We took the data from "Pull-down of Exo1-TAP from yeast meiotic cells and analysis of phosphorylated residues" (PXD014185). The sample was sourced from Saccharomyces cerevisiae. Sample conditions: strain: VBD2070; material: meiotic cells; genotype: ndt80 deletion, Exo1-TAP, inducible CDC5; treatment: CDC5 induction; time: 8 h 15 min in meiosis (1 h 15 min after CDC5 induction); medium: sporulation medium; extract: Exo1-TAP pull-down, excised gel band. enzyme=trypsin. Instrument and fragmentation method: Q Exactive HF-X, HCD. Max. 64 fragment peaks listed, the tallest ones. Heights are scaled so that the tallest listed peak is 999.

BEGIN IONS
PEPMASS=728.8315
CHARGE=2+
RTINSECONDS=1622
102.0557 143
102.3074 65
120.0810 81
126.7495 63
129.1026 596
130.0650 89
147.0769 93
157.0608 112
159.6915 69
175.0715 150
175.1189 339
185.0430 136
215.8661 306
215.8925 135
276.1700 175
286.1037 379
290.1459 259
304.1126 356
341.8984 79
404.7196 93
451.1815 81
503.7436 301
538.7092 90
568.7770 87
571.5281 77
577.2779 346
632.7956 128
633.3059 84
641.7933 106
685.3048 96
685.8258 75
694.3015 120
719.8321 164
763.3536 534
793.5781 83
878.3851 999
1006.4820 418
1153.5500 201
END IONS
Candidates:
1. SSEFKDGSSLEDR 0.99
Modifications: none | Theoretical neutral mass: 1455.6478 Da | Error: +0.5 ppm | Observed mass: 1455.648 Da
Peaks accounted for:
102.0557 → immonium E
120.0810 → immonium F
147.0769 → a2
157.0608 → b2-18
175.0715 → b2
175.1189 → y1
276.1700 → internal FK
286.1037 → b3-18
290.1459 → y2
304.1126 → b3
451.1815 → b4
503.7436 → y9^2
577.2779 → y10^2
632.7956 → y11-18^2
641.7933 → y11^2
694.3015 → b6
719.8321 → parent-18^2
763.3536 → y7
878.3851 → y8
1006.4820 → y9
1153.5500 → y10